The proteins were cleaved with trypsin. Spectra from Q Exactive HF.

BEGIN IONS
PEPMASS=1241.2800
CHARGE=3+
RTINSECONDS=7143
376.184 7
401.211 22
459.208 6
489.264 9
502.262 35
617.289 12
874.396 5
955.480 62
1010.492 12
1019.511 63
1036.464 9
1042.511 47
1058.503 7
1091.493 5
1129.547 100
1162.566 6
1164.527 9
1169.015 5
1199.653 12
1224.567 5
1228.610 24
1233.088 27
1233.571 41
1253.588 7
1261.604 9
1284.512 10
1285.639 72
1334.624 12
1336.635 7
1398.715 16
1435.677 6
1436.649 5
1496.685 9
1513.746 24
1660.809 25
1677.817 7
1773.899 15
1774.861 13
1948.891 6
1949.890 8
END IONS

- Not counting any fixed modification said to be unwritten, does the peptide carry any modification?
  Yes, record carbamidomethylation on C5.

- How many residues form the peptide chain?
  Peptide length = 33 residues.

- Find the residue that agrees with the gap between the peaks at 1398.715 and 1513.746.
  The spacing comes out at 115.031. That corresponds to aspartate (D), residue mass 115.027.

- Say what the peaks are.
    401.211 y3
  502.262 y4
  617.289 y5
  955.480 y8
  1042.511 y9
  1129.547 y10
  1228.610 y11
  1285.639 y12
  1398.715 y13
  1513.746 y14
  1660.809 y15
  1773.899 y16
  1036.464 b8
  1164.527 b9
  1334.624 b11
  1435.677 b12
  1677.817 b14
  1162.566 b20^2
  376.184 internal LFD
  459.208 internal TEID

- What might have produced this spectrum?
  YLKDC(+57.02)LNEQGITEIDGVLFDLGVSSPQLDTPER
ID confidence: 99%